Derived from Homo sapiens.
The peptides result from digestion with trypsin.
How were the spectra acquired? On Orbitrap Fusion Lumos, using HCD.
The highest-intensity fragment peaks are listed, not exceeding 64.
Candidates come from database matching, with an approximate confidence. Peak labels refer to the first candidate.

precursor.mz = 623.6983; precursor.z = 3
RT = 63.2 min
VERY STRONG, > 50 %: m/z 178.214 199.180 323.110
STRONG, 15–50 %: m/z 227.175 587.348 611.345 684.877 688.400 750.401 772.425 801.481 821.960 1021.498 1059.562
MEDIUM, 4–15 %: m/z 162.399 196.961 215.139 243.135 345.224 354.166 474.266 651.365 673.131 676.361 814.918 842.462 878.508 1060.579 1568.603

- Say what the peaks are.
  345.224 = y3 +GIR, 474.266 = y4 +E, 587.348 = y5 +L, 688.400 = y6 +T, 801.481 = y7 +L, 1059.562 = y9 +EE, 772.425 = y11 2+ +K(+114.04)K(+114.04), 821.960 = y12 2+ +V, 878.508 = y13 2+ +L, 227.175 = b2 +IL, 199.180 = a2, 215.139 = internal LT, 243.135 = internal EL

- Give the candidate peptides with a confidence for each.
  ILVK(+114.04)K(+114.04)EELTLEGIR, probability 90%

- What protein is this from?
  Eukaryotic initiation factor 4A-I (EIF4A1, P60842), residues 234 to 247.